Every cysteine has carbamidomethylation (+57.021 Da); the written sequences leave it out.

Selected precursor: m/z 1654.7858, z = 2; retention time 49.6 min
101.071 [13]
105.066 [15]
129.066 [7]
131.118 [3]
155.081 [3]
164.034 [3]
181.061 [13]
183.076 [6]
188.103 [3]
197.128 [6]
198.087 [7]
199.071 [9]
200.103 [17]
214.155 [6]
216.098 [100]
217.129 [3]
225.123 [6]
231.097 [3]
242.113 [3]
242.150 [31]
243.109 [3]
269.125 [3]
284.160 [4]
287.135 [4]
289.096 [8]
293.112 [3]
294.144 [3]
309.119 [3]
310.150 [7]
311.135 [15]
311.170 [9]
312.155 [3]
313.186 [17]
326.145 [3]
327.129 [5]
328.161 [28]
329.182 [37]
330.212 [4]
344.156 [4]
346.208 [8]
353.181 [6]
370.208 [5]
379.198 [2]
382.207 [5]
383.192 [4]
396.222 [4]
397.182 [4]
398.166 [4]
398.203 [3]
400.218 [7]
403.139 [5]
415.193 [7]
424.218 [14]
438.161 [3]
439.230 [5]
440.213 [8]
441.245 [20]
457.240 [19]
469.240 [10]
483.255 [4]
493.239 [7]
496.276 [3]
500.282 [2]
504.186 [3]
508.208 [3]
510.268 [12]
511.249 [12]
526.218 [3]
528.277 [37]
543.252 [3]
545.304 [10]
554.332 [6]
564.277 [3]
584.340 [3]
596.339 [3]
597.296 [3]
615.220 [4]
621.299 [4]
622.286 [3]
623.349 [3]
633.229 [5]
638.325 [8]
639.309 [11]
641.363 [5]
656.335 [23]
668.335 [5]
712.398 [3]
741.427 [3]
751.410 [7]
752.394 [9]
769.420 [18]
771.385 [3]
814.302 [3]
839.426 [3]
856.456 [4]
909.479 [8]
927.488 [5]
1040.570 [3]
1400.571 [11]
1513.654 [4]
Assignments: 526.218 (y4), 814.302 (y6 +CQ), 1400.571 (y11), 1513.654 (y12 +I), 216.098 (b2 +SQ), 329.182 (b3 +I), 457.240 (b4 +Q), 528.277 (b5 +A), 656.335 (b6 +Q), 769.420 (b7 +I), 856.456 (b8 +S), 927.488 (b9 +A), 1040.570 (b10 +L), 293.112 (y2-H2O), 508.208 (y4-H2O), 198.087 (b2-H2O), 199.071 (b2-NH3), 311.170 (b3-H2O), 312.155 (b3-NH3), 439.230 (b4-H2O), 440.213 (b4-NH3), 510.268 (b5-H2O), 511.249 (b5-NH3), 638.325 (b6-H2O), 639.309 (b6-NH3), 751.410 (b7-H2O), 752.394 (b7-NH3), 839.426 (b8-NH3), 909.479 (b9-H2O), 188.103 (a2), 500.282 (a5), 741.427 (a7), 200.103 (int(QA)), 214.155 (int(QI-CO)), 231.097 (int(ET)), 242.150 (int(QI)), 243.109 (int(QN)), 289.096 (int(CQ)), 313.186 (int(IQA)), 326.145 (int(QNT-H2O)), 328.161 (int(QAQ)), 344.156 (int(QNT)), 370.208 (int(QIQ)), 400.218 (int(AQIS)), 403.139 (int(CQN)), 441.245 (int(QIQA)), 504.186 (int(CQNT)), 101.071 (immonium Q)
Suggested sequence: SQIQAQISALEEQLQQIRAETECQNTEY [probable, 90%]
Chemical formula: C137H222N40O53S; Precursor error: -1.7 ppm; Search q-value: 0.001; From protein: Keratin, type I cytoskeletal 10 (KRT10, P13645); Species: Homo sapiens; Order not shown by the fragments: S1-Q2, E11-Q16, R18-E22, C23-Q24, N25-Y28

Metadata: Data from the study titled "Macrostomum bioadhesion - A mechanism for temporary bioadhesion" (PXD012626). The sample is from Macrostomum lignano. Footprint, tail tissue or PNA pull-down proteins reduced (DTT), alkylated (iodoacetamide), digested with trypsin, chymotrypsin, V8, LysC or LysN, ZipTip C18 cleanup; nano-HPLC C18 column coupled to Q Exactive. Conditions of this sample: strain: DV1; material: adhesive footprints. Proteins were subjected to digestion with chymotrypsin. For these measurements the instrument was Q Exactive and fragmentation was done by HCD.